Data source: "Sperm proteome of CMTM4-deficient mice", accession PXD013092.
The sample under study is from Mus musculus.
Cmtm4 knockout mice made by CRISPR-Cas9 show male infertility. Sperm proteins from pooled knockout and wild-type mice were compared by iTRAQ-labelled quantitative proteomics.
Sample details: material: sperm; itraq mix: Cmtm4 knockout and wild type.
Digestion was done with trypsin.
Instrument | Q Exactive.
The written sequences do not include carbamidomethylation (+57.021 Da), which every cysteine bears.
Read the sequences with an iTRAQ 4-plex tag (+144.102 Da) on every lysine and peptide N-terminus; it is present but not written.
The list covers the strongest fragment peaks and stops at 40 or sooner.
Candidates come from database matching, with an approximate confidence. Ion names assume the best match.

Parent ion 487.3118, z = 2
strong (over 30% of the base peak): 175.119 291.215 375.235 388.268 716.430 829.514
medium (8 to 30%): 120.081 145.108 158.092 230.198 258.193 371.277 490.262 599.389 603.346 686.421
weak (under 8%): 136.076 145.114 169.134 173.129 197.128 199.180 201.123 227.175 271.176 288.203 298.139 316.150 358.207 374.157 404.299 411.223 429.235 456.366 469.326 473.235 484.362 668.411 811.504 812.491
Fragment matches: 175.119 is y1; 288.203 is y2; 375.235 is y3; 490.262 is y4; 603.346 is y5; 716.430 is y6; 258.193 is b1; 371.277 is b2; 484.362 is b3; 599.389 is b4; 686.421 is b5; 158.092 is y1-NH3; 271.176 is y2-NH3; 358.207 is y3-NH3; 473.235 is y4-NH3; 668.411 is b5-H2O; 230.198 is a1; 456.366 is a3; 173.129 is int. SL-CO; 199.180 is int. LI-CO; 201.123 is int. SL; 227.175 is int. LI; 298.139 is int. IDS-H2O; 316.150 is int. IDS; 429.235 is int. LIDS; 145.108 is tag ion
Leading candidate: LLIDSLR 0.95
Modified residues: only the fixed ones | Precursor mass error: +0.1 ppm | Cleavages seen: 6 of 6 | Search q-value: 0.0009 | Precursor neutral mass: 972.609 Da | Order not shown by the fragments: none